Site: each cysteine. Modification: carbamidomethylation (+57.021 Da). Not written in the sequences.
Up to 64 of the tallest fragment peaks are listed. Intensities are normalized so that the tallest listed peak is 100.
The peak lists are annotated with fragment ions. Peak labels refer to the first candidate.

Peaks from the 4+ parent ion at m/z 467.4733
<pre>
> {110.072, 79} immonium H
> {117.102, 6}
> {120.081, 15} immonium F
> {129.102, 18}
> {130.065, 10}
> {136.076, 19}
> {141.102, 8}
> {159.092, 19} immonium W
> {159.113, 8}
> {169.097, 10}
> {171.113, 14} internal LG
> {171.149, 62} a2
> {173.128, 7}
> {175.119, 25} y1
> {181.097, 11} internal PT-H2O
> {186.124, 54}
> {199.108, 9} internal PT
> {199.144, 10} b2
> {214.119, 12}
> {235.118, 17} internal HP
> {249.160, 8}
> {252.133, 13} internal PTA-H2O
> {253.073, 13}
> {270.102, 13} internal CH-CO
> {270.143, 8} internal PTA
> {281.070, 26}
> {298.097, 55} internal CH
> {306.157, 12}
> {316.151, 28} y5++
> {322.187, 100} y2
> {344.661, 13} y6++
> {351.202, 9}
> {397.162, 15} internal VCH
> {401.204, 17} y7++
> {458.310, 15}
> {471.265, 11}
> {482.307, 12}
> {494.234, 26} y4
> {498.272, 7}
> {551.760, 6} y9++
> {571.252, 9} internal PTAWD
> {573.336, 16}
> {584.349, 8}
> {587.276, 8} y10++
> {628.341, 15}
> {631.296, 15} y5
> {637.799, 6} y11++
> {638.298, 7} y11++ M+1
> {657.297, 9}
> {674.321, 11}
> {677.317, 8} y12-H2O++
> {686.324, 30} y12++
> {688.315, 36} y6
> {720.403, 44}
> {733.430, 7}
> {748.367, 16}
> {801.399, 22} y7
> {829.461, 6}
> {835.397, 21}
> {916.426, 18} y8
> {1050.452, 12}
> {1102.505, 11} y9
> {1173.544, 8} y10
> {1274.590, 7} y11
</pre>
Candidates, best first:
1) VVCHPTAWDLGHGDFR: firm
Precursor error: +0.5 ppm; Source protein: Angiotensin-converting enzyme 2 (Ace2, Q8R0I0); Taxon: Mus musculus; Residues the ladder does not order: C3-H4, G13-D14
Likely co-fragmented peptide: VSSYFFGK, charge 2, m/z 467.74; its peaks: 351.202 y3; 498.272 y4; 748.367 y6; 835.397 y7

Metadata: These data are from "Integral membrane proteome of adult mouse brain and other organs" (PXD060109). Species of origin: Mus musculus. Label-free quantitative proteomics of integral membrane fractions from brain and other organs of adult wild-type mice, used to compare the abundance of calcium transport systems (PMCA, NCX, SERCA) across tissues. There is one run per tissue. The sample: genotype: wild type; material: kidney; extract: integral membrane fraction (carbonate-extracted); time: adult. Proteins were subjected to digestion with trypsin.